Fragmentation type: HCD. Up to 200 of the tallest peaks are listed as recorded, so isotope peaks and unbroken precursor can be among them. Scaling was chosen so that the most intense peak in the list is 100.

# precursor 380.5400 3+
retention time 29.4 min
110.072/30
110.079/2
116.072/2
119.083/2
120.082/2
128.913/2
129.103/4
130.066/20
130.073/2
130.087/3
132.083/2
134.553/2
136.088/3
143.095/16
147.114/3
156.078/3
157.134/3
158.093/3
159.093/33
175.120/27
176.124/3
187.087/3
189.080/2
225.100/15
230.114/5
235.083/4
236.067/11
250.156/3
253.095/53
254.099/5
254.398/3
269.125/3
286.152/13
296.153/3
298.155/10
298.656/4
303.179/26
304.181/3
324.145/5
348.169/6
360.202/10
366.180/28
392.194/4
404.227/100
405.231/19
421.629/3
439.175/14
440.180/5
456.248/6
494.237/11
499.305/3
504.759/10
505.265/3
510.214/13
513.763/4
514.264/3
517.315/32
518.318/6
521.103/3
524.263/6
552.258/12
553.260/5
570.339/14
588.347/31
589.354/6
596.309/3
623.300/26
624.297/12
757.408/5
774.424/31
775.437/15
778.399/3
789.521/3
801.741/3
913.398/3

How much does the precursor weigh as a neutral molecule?
1138.598 Da [(m/z − 1.00728) × 3].

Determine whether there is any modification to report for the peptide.
Negative.

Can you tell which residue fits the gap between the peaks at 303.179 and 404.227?
Gap 101.048: threonine (T), residue mass 101.048.

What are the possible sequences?
LDHWALTQR (very strong)

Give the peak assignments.
110.07 -> Imm-H; 158.09 -> y1-NH3; 159.09 -> Imm-W; 175.12 -> y1; 176.12 -> y1 M+1; 225.10 -> int(DH-CO); 230.11 -> int(TQ); 250.16 -> y4-H2O++; 253.10 -> int(DH); 254.10 -> int(DH) M+1; 286.15 -> y2-NH3; 296.15 -> int(HW-CO); 303.18 -> y2; 304.18 -> y2 M+1; 324.15 -> int(HW); 348.17 -> b3-H2O; 366.18 -> b3; 404.23 -> y3; 405.23 -> y3 M+1; 439.18 -> int(DHW); 440.18 -> int(DHW) M+1; 456.25 -> y7++; 499.31 -> y4-H2O; 504.76 -> y8-H2O++; 505.27 -> y8-H2O++ M+1; 510.21 -> int(DHWA); 513.76 -> y8++; 514.26 -> y8++ M+1; 517.32 -> y4; 518.32 -> y4 M+1; 524.26 -> a4; 552.26 -> b4; 553.26 -> b4 M+1; 570.34 -> y5-H2O; 588.35 -> y5; 589.35 -> y5 M+1; 623.30 -> b5; 624.30 -> b5 M+1; 757.41 -> y6-NH3; 774.42 -> y6

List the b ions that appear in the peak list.
b3, b4 and b5.

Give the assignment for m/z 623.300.
m/z 623.300: b5, the first 5 residues (LDHWA), charge 1+.